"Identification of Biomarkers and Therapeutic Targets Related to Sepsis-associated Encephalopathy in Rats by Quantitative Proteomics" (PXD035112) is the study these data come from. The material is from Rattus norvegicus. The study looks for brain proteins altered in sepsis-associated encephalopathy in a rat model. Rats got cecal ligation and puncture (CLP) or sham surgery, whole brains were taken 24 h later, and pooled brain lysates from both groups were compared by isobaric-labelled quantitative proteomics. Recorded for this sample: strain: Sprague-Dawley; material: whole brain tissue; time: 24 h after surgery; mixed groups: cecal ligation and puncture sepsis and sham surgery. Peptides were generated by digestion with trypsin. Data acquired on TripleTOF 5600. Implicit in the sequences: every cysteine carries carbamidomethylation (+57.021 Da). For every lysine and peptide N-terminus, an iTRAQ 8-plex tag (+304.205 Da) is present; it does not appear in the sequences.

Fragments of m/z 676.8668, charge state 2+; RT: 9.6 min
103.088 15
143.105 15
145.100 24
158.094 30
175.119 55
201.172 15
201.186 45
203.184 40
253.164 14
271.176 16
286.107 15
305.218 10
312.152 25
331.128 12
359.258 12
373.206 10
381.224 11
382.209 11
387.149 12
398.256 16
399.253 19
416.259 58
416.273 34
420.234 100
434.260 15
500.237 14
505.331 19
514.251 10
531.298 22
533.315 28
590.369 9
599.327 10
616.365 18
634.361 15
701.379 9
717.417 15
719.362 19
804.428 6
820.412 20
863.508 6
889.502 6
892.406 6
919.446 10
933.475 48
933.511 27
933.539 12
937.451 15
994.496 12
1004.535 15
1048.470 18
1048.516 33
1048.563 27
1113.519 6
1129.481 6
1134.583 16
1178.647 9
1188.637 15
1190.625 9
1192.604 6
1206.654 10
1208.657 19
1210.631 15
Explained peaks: 175.119 (y1+ +R), 416.259 (y3+ +QL), 531.298 (y4+ +D), 719.362 (y6+ +TS), 820.412 (y7+ +T), 933.511 (y8+ +L), 420.234 (b1+ +D), 533.315 (b2+ +L), 634.361 (b3+ +T), 158.094 (y1-NH3+), 271.176 (y2-NH3+), 514.251 (y4-NH3+), 616.365 (b3-H2O+), 717.417 (b4-H2O+), 804.428 (b5-H2O+), 919.446 (b6-H2O+), 1048.516 (b7-NH3+), 505.331 (a2+)
Candidate: DLTTSDQLR - near certain
PTMs: only the fixed ones | Precursor error: -4.4 ppm | Explained intensity: 42% | Backbone bonds with an ion: 6 of 8 | Order not shown by the fragments: T4-S5, Q7-L8